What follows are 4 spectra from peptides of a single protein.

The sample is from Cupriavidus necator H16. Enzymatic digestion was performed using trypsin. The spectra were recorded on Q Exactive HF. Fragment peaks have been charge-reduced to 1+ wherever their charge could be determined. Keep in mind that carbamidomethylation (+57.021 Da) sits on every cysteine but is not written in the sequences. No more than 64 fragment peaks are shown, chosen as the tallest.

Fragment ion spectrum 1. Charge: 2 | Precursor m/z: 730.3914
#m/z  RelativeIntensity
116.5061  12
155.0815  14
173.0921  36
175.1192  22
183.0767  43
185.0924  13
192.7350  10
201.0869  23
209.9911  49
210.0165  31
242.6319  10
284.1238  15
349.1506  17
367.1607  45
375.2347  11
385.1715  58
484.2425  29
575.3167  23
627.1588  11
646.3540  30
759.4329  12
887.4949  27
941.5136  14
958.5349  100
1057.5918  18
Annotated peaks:
175.12  y1
375.23  y3
575.32  y5
646.35  y6
759.43  y7
887.49  y8
958.53  y9
1057.59  y10
201.09  b2
941.51  y9-17
183.08  b2-18
284.12  b3-18
385.17  b4-18
484.24  b5-18
173.09  a2
Proposed sequence: [Acetyl]-ASTTVAQLAAELSR
Confidence: confident

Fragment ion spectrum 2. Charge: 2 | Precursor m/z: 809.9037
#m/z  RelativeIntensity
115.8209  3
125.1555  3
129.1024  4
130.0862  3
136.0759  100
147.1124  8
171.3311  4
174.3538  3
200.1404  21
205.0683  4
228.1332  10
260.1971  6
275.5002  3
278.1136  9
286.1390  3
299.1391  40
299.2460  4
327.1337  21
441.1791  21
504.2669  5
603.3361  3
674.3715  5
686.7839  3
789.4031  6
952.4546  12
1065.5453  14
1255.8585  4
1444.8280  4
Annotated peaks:
147.11  y1
260.20  y2
504.27  y4
603.34  y5
674.37  y6
789.40  y7
952.45  y8
1065.55  y9
327.13  b2
441.18  b3
129.10  y1-18
130.09  y1-17
299.14  a2
200.14  int. NI-28
228.13  int. NI
278.11  int. YN
286.14  int. DAV
136.08  immonium Y
Proposed sequence: YYNIIYDAVDEIK
Confidence: confident

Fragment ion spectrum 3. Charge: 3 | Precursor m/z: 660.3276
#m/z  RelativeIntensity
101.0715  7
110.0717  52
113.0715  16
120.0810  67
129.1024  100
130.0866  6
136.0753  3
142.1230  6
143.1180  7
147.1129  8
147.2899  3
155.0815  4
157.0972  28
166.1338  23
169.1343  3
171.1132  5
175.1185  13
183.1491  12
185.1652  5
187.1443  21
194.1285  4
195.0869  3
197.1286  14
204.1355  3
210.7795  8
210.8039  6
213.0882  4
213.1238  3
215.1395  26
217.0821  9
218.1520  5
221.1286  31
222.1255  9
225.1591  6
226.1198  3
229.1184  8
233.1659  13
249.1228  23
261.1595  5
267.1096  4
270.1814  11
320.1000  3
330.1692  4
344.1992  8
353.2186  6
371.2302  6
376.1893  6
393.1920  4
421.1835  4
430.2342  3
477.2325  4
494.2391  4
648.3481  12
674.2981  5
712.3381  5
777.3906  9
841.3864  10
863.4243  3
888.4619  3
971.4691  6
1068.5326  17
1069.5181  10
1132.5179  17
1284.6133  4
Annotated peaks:
175.12  y1
393.19  y3
494.24  y4
712.34  y6
841.39  y7
1132.52  y10
157.10  b2
270.18  b3
371.23  b4
648.35  y6-64
777.39  y7-64
971.47  y9-64
353.22  b4-18
129.10  a2
155.08  int. PG
187.14  int. IT-28
195.09  int. GH
197.13  int. IT-18
215.14  int. IT
217.08  int. DT
221.13  int. TF-28
229.12  int. LD
233.17  int. FL-28
249.12  int. TF
261.16  int. FL
267.11  int. HE
376.19  int. FLD
421.18  int. PGHE
477.23  int. TFLD
110.07  immonium H
120.08  immonium F
Proposed sequence: GVITFLDTPGHEAFTAM[Oxidation]R
Confidence: confident

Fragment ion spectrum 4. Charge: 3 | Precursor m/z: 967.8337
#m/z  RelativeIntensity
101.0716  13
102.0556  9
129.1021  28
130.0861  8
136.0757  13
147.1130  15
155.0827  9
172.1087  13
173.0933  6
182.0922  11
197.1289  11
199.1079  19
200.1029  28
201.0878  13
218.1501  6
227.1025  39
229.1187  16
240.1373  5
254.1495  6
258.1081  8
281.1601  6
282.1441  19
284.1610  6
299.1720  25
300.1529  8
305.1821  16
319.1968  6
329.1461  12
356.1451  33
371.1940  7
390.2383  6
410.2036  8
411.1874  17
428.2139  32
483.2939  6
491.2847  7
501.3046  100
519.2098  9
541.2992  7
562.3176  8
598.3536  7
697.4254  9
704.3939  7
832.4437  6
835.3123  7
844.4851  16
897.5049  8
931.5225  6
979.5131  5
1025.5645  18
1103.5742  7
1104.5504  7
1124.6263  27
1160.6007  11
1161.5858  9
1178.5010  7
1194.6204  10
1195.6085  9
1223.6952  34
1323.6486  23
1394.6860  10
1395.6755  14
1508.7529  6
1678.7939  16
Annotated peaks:
147.11  y1
218.15  y2
305.18  y3
501.30  y5
844.49  y8
931.52  y9
1103.57  y11
1160.60  y12
1323.65  y13
1678.79  y16
598.35  b5
697.43  b6
897.50  b8
1025.56  b9
1124.63  b10
1223.70  b11
129.10  y1-18
130.09  y1-17
483.29  y5-18
282.14  int. VAE-18
284.16  int. PVS
300.15  int. VAE
329.15  int. AEQ
356.15  int. PEE
371.19  int. QEL
428.21  int. VAEQ
519.21  int. PEEY
101.07  immonium Q
102.06  immonium E
136.08  immonium Y
Proposed sequence: VKQELVAEQVVPEEYGGDSPFVPVSAK
Confidence: confident

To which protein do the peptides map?
Translation initiation factor IF-2 (infB, Q0K9B9).

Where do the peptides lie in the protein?
ASTTVAQLAAELSR (2-15), GVITFLDTPGHEAFTAMR (511-528), VKQELVAEQVVPEEYGGDSPFVPVSAK (583-609), YYNIIYDAVDEIK (840-852).

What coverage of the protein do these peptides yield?
Sequence coverage is 7% (72 of 962 residues).